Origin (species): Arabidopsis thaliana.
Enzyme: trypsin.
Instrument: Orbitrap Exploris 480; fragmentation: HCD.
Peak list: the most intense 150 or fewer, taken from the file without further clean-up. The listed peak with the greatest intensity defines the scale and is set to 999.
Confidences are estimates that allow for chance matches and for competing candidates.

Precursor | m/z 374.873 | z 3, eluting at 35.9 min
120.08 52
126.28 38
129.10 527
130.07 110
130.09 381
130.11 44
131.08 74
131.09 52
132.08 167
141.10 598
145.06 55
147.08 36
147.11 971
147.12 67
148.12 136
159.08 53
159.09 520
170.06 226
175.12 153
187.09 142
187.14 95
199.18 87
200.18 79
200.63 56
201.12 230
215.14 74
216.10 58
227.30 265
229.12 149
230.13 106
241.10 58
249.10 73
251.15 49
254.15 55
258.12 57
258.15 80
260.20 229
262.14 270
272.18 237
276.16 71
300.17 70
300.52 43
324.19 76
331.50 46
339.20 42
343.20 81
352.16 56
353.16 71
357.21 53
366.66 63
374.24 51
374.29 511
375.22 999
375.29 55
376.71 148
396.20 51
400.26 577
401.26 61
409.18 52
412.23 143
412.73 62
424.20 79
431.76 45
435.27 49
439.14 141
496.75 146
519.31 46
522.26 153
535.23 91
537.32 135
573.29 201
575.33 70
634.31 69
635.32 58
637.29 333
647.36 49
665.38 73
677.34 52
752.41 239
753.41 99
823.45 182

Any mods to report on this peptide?
None.

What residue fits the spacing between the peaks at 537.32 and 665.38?
Gap 128.06: glutamine (Q), residue mass 128.06.

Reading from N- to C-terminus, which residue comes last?
Lysine, symbol K.

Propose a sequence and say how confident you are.
  LWASQHPGVK: confident, 99%

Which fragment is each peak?
129.10 y(1)-18; 130.09 y(1)-17; 130.11 y(1)-18 M+1; 131.09 y(1)-17 M+1; 147.11 y(1); 148.12 y(1) M+1; 159.09 Imm-W; 200.63 y(4)^2+; 254.15 PGV internal; 272.18 a(2); 300.17 b(2); 353.16 SQH internal; 376.71 y(7)^2+; 400.26 y(4); 401.26 y(4) M+1; 412.23 y(8)^2+; 412.73 y(8)^2+ M+1; 424.20 ASQH internal; 496.75 y(9)-17^2+; 537.32 y(5); 665.38 y(6); 752.41 y(7); 753.41 y(7) M+1; 823.45 y(8)

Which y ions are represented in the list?
y1, y4, y5, y6, y7 and y8.